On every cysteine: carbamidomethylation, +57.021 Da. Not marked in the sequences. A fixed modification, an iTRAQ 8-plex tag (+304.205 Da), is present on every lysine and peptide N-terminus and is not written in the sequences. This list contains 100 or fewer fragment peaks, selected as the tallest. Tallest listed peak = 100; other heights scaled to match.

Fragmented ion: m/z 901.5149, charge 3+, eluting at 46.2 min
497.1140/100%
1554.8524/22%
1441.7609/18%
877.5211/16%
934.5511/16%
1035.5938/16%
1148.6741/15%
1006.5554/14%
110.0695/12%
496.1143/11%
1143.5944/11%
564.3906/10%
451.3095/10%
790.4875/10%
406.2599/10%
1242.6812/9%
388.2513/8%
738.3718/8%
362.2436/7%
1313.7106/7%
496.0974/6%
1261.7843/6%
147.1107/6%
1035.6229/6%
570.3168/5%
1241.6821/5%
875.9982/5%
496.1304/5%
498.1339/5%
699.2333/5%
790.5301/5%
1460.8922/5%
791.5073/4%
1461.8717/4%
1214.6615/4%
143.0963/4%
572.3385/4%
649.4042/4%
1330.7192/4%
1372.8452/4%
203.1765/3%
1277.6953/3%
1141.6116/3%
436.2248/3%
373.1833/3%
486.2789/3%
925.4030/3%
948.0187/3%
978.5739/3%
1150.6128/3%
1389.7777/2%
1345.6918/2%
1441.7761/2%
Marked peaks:
Imm-H	110.0695
int PFQ	373.1833
b1	406.2599
y1	451.3095
y4	790.4875
b13-H2O++	875.9982
b5	877.5211
y6	934.5511
b15-H2O++	948.0187
b6	1006.5554
y7	1035.5938
b7	1143.5944
y8	1148.6741
b8	1242.6812
y9	1261.7843
b9	1313.7106
b10	1441.7761
b11	1554.8524
Top candidate: TPFQVEHVAQLLTGSPELK
Reliability: 99%
Modifications: only the fixed ones; Monoisotopic mass: 2701.5264 Da; Share of listed intensity explained: 40%; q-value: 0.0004; Protein's organism: Mus musculus; Residues whose order the peaks leave open: P2-V5, G14-S15, P16-L18

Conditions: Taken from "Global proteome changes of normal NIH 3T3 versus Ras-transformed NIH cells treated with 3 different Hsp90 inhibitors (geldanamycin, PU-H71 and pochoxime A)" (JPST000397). The specimen is from Mus musculus. Experimental condition: material: cultured fibroblast cells; time: 24 h treatment; medium: DMEM with 10% fetal bovine serum; mixed in run: normal NIH-3T3 and Ras-transformed NIH-3T3 cells treated with vehicle (DMSO), geldanamycin, PU-H71 or pochoxime A. Enzyme used for proteolysis: trypsin. MS used: TripleTOF 5600.